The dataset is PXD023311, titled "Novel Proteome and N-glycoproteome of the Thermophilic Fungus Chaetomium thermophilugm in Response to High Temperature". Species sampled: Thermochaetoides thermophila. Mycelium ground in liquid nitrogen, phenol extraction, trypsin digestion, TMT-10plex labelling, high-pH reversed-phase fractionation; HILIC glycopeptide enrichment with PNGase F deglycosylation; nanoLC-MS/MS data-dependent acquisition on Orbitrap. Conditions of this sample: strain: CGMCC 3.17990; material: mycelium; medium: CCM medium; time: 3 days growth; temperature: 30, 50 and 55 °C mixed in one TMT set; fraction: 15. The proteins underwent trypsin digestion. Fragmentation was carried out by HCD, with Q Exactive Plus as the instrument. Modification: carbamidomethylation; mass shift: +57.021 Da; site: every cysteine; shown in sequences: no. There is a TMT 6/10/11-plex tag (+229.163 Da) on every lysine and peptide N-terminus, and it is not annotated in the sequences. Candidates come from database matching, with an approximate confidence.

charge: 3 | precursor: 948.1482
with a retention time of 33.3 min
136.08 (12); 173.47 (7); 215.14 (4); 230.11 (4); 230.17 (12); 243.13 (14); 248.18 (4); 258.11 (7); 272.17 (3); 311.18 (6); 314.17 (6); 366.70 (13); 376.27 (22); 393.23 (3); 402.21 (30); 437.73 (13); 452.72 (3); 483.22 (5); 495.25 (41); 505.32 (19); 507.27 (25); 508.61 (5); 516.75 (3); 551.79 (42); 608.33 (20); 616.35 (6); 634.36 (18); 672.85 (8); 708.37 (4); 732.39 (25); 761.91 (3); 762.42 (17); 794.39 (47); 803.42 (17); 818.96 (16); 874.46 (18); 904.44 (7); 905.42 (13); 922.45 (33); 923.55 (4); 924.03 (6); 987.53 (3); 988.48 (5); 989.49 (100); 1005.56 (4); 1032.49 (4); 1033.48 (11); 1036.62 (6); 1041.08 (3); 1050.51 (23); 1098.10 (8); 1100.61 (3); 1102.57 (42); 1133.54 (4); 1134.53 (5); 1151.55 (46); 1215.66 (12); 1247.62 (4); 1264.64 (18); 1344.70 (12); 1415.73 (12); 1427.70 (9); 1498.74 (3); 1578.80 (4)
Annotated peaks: y1 = 376.27, y2 = 505.32, y3 = 634.36, y4 = 794.39, y5 = 922.45, y6 = 1050.51, y7 = 1151.55, y8 = 1264.64, y9 = 1427.70, y10 = 1498.74, b1 = 393.23, b2 = 507.27, b4 = 732.39, b5 = 803.42, b6 = 874.46, b7 = 989.49, b8 = 1102.57, b9 = 1215.66, b10 = 1344.70, b11 = 1415.73, b12 = 1578.80, y3-H2O = 616.35, y5-H2O = 904.44, y5-NH3 = 905.42, y5-H2O^2+ = 452.72, y6-H2O = 1032.49, y6-NH3 = 1033.48, y6-H2O^2+ = 516.75, y7-H2O = 1133.54, y7-NH3 = 1134.53, y8-NH3 = 1247.62, int LT = 215.14, int TQ = 230.11, int LE = 243.13, int AAD = 258.11, int LEA = 314.17, int PQAAD = 483.22, immonium Y = 136.08, whole tag = 230.17
Peptide candidates:
1. YNPQAADILEAYLTQQCEEK [0.99]
Mods: only the fixed ones | Bonds covered: 18 of 19 | Protein: Eukaryotic translation initiation factor 3 subunit K (CTHT_0019100, G0S2Z7) | Position in protein: 23-42 | Organism: Chaetomium thermophilum | Order taken from the database: P3-Q4